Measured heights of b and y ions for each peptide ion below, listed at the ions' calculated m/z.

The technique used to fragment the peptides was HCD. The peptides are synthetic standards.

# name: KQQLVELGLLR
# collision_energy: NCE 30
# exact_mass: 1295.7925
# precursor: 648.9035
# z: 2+
# ProductMz, rel_int, assignment
175.119, 11, y1
257.161, 16, b2
288.203, 2, y2
385.219, 9, b3
401.287, 2, y3
458.309, 21, y4
498.303, 10, b4
571.393, 24, y5
584.856, 6, y10^2
597.372, 9, b5
700.435, 51, y6
726.414, 5, b6
799.504, 56, y7
839.499, 2, b7
896.520, 2, b8
912.588, 51, y8
1009.604, 4, b9
1040.646, 100, y9
1122.688, 2, b10
1168.705, 42, y10
//

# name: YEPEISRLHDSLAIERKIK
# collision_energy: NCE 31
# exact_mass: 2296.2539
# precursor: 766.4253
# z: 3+
# ProductMz, rel_int, assignment
147.113, 11, y1
260.197, 3, y2
293.113, 25, b2
529.340, 6, y9^2
544.393, 4, y4
664.318, 3, b11^2
673.436, 4, y5
786.520, 8, y6
833.492, 13, y14^2
857.557, 10, y7
890.034, 13, y15^2
954.555, 11, y16^2
970.641, 3, y8
1003.081, 100, y17^2
1019.539, 3, b17^2
1057.673, 12, y9
1067.603, 3, y18^2
1172.700, 4, y10
//

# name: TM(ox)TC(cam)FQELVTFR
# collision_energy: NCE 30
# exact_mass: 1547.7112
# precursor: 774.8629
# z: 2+
# ProductMz, rel_int, assignment
175.119, 16, y1
249.090, 60, b2
322.187, 14, y2
350.138, 17, b3
423.235, 56, y3
510.169, 6, b4
522.303, 27, y4
600.298, 1, y9^2
635.388, 28, y5
650.821, 2, y10^2
764.430, 38, y6
785.296, 2, b6
892.489, 50, y7
914.338, 2, b7
1039.557, 64, y8
1199.588, 44, y9
1300.635, 100, y10
//

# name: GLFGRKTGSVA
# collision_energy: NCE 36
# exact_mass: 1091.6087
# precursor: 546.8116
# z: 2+
# ProductMz, rel_int, assignment
171.113, 43, b2
189.123, 26, y2
318.181, 6, b3
380.727, 4, b7^2
388.225, 4, y8^2
409.238, 5, b8^2
452.754, 18, b9^2
461.759, 40, y9^2
502.288, 11, b10^2
518.301, 8, y10^2
531.304, 12, b5
562.320, 4, y6
659.399, 27, b6
718.421, 7, y7
760.446, 12, b7
775.442, 59, y8
817.468, 22, b8
904.500, 37, b9
922.510, 100, y9
//

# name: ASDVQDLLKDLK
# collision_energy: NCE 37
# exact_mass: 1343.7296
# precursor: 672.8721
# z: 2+
# ProductMz, rel_int, assignment
147.113, 46, y1
159.076, 16, b2
260.197, 69, y2
274.103, 100, b3
373.172, 19, b4
375.224, 32, y3
486.790, 3, y8^2
503.319, 42, y4
536.324, 3, y9^2
543.277, 4, b10^2
593.838, 2, y10^2
616.257, 9, b6
616.403, 27, y5
637.354, 4, y11^2
729.341, 5, b7
729.487, 25, y6
842.425, 2, b8
844.514, 47, y7
972.572, 27, y8
1071.641, 8, y9
1085.547, 12, b10
1186.668, 5, y10
//

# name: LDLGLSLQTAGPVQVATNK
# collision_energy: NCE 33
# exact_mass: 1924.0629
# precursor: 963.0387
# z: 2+
# ProductMz, rel_int, assignment
147.113, 8, y1
229.118, 17, b2
261.156, 21, y2
342.202, 11, b3
362.203, 31, y3
399.224, 61, b4
433.241, 59, y4
512.308, 19, b5
532.309, 34, y5
543.301, 1, y11^2
599.340, 21, b6
607.330, 1, y12^2
660.367, 29, y6
707.388, 1, y14^2
712.424, 11, b7
759.436, 3, y7
840.483, 8, b8
856.489, 39, y8
913.510, 100, y9
941.530, 6, b9
984.547, 61, y10
1012.567, 2, b10
1069.589, 3, b11
1085.595, 75, y11
1213.654, 38, y12
1326.738, 26, y13
1413.770, 34, y14
1526.854, 2, y15
1583.875, 1, y16
//

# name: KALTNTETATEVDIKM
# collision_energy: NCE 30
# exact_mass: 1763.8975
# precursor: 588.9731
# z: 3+
# ProductMz, rel_int, assignment
150.058, 100, y1
278.153, 80, y2
313.223, 22, b3
315.184, 20, b6^2
391.237, 61, y3
506.264, 57, y4
528.314, 27, b5
605.333, 69, y5
629.362, 59, b6
734.375, 34, y6
758.404, 84, b7
835.423, 72, y7
859.452, 42, b8
906.460, 31, y8
930.489, 42, b9
1007.508, 60, y9
//

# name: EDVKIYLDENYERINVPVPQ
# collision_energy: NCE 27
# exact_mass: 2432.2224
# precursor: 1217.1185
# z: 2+
# ProductMz, rel_int, assignment
147.076, 11, y1
244.129, 100, y2
344.145, 7, b3
440.250, 33, y4
585.324, 17, b5
729.373, 7, y12^2
947.963, 6, b15^2
997.497, 18, b16^2
1046.023, 7, b17^2
1095.084, 16, y18^2
1095.557, 62, b18^2
1328.696, 7, y11
1572.765, 12, y13
1848.913, 16, y15
1993.987, 20, b16
//

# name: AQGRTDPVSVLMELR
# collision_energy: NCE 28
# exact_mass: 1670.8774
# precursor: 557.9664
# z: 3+
# ProductMz, rel_int, assignment
175.119, 6, y1
200.103, 7, b2
274.647, 2, y4^2
288.203, 13, y2
315.154, 7, b6^2
331.189, 11, y5^2
363.680, 25, b7^2
380.723, 2, y6^2
413.214, 17, b8^2
417.246, 19, y3
424.239, 2, y7^2
456.730, 18, b9^2
506.265, 9, b10^2
522.299, 3, y9^2
548.286, 82, y4
562.807, 3, b11^2
629.300, 32, b6
661.370, 84, y5
726.353, 25, b7
736.898, 20, y13^2
760.439, 24, y6
825.421, 25, b8
847.471, 100, y7
912.453, 17, b9
946.539, 3, y8
1011.522, 17, b10
1043.592, 3, y9
1124.606, 2, b11
//

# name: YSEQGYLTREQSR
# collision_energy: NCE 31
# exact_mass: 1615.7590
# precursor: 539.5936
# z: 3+
# ProductMz, rel_int, assignment
175.119, 6, y1
251.103, 12, b2
338.180, 1, y5^2
388.704, 3, y6^2
445.246, 8, y7^2
519.252, 4, y4
526.778, 6, y8^2
555.289, 40, y9^2
619.318, 42, y10^2
683.839, 67, y11^2
727.355, 100, y12^2
//

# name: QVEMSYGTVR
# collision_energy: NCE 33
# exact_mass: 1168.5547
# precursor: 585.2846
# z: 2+
# ProductMz, rel_int, assignment
175.119, 14, y1
228.134, 15, b2
274.187, 5, y2
298.164, 1, y5^2
341.680, 1, y6^2
357.177, 8, b3
375.235, 5, y3
407.200, 2, y7^2
432.257, 39, y4
488.217, 1, b4
595.320, 40, y5
682.352, 85, y6
813.392, 51, y7
942.435, 100, y8
1041.503, 9, y9
//

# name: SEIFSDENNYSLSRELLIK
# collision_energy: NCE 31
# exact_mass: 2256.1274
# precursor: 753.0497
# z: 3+
# ProductMz, rel_int, assignment
147.113, 27, y1
217.082, 23, b2
260.197, 32, y2
330.166, 20, b3
373.281, 13, y3
429.774, 2, y7^2
477.234, 6, b4
486.365, 5, y4
529.832, 4, y9^2
611.364, 4, y10^2
615.408, 2, y5
668.385, 7, y11^2
725.407, 26, y12^2
771.509, 2, y6
789.928, 31, y13^2
847.441, 36, y14^2
858.541, 6, y7
890.957, 100, y15^2
942.934, 2, b16^2
964.492, 76, y16^2
971.625, 4, y8
1058.657, 11, y9
1221.720, 5, y10
1335.763, 2, y11
1449.806, 3, y12
1771.777, 2, b15
//